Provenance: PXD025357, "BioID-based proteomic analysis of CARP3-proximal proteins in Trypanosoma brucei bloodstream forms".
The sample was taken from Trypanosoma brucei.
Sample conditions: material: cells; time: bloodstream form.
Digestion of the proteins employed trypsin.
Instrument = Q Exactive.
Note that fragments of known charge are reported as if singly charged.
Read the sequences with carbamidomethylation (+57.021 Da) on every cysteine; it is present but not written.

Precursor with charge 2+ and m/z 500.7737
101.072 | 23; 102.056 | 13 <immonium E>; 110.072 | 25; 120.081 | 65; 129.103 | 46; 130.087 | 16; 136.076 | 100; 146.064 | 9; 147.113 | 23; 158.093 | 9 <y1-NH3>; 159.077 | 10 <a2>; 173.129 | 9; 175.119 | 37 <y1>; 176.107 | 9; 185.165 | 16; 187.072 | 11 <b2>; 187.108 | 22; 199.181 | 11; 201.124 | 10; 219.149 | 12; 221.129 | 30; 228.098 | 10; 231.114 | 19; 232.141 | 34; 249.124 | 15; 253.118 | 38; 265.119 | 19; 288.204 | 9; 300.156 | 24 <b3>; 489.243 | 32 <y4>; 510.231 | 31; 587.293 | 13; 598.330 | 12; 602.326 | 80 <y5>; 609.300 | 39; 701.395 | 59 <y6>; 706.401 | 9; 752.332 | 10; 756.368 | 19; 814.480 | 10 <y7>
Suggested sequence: ADIVINAER
Est. probability: 0.99
Mods: none
Elemental formula: C42H73N13O15
Monoisotopic mass: 999.5349 Da
Backbone bonds with an ion: 5 of 8
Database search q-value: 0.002
Species: Trypanosoma brucei
Measured neutral mass: 999.533 Da